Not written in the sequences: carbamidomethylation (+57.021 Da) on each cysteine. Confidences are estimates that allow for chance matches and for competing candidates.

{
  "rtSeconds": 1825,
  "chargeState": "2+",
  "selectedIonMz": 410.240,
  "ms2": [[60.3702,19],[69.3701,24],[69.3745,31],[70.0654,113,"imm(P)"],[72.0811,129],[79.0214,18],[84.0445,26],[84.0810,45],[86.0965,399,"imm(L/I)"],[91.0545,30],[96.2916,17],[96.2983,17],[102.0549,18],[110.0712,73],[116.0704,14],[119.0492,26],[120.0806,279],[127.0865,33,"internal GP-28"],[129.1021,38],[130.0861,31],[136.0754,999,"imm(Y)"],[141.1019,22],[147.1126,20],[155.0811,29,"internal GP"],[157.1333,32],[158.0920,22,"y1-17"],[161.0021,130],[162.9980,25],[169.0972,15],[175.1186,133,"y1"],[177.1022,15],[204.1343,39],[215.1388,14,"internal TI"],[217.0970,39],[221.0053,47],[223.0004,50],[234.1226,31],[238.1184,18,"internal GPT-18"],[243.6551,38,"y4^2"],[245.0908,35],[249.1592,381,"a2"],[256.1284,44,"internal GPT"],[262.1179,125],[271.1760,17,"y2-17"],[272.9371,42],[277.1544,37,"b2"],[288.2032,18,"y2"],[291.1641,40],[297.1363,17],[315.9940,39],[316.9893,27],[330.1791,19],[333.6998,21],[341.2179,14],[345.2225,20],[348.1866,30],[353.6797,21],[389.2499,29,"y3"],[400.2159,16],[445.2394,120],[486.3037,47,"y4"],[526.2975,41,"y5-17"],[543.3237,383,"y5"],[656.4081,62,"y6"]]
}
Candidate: YLGPTIR
Conf.: 99%
Elemental formula: C38H62N10O10
Calculated monoisotopic mass: 818.4650 Da
Backbone bonds with an ion: 6 of 6
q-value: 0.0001
Species: Escherichia coli
Neutral mass: 818.465 Da
Order not fixed by the main ion series: none

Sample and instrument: This sample is of Escherichia coli origin. Enzymatic digestion was performed using trypsin. Fragmentation was carried out by HCD, with Q Exactive as the instrument.